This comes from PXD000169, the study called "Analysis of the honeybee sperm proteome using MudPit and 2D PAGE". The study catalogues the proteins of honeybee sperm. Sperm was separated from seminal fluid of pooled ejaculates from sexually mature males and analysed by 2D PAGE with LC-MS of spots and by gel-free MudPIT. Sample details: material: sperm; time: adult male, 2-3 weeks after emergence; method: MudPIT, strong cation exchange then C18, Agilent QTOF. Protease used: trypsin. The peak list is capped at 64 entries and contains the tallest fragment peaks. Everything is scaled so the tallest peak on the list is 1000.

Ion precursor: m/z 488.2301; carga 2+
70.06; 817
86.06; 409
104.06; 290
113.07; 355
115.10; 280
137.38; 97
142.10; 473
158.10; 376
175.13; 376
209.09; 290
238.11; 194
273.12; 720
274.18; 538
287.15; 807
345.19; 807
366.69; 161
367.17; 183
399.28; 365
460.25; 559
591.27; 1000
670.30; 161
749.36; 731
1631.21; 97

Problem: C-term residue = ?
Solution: Arginine [R].

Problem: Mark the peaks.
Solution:
- 274.18: y2+ +VR
- 460.25: y4+ +DA
- 591.27: y5+ +M
- 749.36: y7+ +GT
- 158.10: y1-NH3+
- 287.15: y5-H2O++
- 209.09: b2-H2O+
- 367.17: b4-H2O+
- 70.06: imm. P

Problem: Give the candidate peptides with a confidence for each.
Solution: EPGTMDAVR
Estimated confidence: near certain, 99%

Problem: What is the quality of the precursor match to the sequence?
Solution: Taking 488.2318 as the calculated m/z, the error equals -3.6 ppm.

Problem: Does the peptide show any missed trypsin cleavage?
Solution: Missed cleavages: none.